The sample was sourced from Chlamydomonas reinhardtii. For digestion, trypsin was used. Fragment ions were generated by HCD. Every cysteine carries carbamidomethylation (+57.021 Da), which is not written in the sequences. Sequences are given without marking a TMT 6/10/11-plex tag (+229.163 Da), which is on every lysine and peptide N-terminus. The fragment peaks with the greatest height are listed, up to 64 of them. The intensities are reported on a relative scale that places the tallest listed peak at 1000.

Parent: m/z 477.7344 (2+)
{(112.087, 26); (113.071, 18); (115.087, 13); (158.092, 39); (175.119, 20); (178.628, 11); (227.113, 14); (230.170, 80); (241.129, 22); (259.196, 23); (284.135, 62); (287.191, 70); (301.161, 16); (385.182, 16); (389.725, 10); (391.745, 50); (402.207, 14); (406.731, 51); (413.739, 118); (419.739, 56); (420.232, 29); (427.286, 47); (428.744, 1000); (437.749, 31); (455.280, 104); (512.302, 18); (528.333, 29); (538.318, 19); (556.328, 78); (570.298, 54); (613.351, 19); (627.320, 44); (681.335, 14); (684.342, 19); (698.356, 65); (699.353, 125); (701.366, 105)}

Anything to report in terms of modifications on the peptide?
Yes. Modification(s): phosphorylation on S6.

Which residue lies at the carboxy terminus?
R = arginine.

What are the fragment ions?
428.744 precursor-H3PO4²⁺, 455.280 b3, 230.170 intact tag, 556.328 b4, 287.191 b1, 570.298 y6-H3PO4, 427.286 a3, 158.092 y1-NH3, 528.333 a4, 112.087 imm. R-NH3, 259.196 a1, 175.119 y1, 613.351 b5, 538.318 b4-H2O, 301.161 y3-H3PO4, 402.207 y4-H3PO4

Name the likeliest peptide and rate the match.
GPATGS[Phospho]R
Assignment confidence: 98%

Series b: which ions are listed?
b1, b3, b4 and b5.